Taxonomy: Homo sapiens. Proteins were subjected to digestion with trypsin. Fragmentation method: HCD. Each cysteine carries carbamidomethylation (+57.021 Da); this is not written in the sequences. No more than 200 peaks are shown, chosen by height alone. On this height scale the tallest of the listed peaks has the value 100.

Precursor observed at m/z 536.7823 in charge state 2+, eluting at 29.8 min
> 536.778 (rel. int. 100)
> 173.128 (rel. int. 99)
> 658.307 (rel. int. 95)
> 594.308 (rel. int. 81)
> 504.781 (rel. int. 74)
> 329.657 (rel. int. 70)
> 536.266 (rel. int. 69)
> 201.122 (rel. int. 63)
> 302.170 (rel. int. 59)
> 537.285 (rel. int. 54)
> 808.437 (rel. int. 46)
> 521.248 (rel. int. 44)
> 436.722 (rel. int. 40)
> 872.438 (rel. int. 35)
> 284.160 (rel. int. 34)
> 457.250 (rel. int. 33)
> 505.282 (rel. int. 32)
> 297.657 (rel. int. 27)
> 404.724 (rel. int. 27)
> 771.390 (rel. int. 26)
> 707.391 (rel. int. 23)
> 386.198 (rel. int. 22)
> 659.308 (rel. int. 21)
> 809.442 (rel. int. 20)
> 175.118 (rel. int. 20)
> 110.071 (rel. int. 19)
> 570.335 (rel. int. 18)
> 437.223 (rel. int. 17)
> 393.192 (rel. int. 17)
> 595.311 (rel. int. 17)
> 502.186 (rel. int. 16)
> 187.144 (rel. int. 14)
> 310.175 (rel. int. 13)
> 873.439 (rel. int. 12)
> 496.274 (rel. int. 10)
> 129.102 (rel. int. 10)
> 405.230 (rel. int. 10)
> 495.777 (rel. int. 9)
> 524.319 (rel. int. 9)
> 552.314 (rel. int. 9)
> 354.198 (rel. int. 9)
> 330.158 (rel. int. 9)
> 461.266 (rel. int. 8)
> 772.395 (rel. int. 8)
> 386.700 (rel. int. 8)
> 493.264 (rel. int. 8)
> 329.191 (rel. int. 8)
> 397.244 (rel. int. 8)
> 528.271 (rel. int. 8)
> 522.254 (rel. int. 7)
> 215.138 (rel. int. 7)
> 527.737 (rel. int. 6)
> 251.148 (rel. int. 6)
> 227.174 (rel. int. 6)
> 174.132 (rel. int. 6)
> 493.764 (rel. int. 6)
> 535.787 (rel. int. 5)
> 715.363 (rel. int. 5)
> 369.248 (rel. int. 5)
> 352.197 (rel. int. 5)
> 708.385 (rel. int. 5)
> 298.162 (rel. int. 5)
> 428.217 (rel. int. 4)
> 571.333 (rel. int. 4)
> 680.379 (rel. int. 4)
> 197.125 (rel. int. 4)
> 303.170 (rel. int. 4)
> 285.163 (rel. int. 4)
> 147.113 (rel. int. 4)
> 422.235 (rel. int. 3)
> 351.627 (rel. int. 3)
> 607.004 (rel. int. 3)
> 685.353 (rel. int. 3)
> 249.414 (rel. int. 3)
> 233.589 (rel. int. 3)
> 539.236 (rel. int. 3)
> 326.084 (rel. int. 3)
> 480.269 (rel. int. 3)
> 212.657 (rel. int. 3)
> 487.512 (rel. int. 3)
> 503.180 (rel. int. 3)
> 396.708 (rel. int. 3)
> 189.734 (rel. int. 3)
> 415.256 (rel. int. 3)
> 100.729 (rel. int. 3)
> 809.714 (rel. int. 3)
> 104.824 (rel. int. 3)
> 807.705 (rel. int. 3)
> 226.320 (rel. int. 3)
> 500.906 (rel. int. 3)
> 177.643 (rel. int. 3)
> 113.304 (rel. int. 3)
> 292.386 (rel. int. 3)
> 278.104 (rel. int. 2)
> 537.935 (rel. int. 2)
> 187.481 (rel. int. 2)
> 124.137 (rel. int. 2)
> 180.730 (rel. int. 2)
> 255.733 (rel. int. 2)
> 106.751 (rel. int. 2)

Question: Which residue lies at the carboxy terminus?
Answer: The residue is arginine (R).

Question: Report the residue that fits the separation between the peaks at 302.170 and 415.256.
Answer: Spacing 113.086 -> leucine or isoleucine (L/I), residue mass 113.084.

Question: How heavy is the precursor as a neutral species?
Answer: 1071.550 Da, where the mass equals 2 times (m/z − 1.00728).

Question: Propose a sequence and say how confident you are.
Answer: SLTIHQAM(ox)R - 0.99

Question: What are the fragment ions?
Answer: y1 (175.118), y3 (393.192), y4 (521.248), y5 (658.307), y5^2+ (329.657), y6 (771.390), y6^2+ (386.198), y7 (872.438), y7^2+ (436.722), y8^2+ (493.264), b2 (201.122), b3 (302.170), b4 (415.256), b5 (552.314), y3-64 (329.191), y4-64 (457.250), y5-64 (594.308), y5-64^2+ (297.657), y6-64 (707.391), y6-64^2+ (354.198), y7-64 (808.437), y7-64^2+ (404.724), y8-64^2+ (461.266), b3-18 (284.160), b4-18 (397.244), a2 (173.128), a5 (524.319), precursor-64^2+ (504.781), precursor-17^2+ (528.271), precursor^2+ (536.778), internal LT-28 (187.144), internal LT (215.138), internal IH (251.148), internal TIH (352.197), imm. H (110.071), a2 M+1 (174.132), b3-18 M+1 (285.163), y5-64^2+ M+1 (298.162), b3 M+1 (303.170), y5^2+ M+1 (330.158), y6^2+ M+1 (386.700), y7^2+ M+1 (437.223), y8^2+ M+1 (493.764), precursor-64^2+ M+1 (505.282), y4 M+1 (522.254), precursor^2+ M+1 (537.285), y5-64 M+1 (595.311), y5 M+1 (659.308), y6 M+1 (772.395), y7-64 M+1 (809.442), y7 M+1 (873.439)

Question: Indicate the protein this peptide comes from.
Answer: Integrin alpha-11 (ITGA11, Q9UKX5), residues 464 to 472.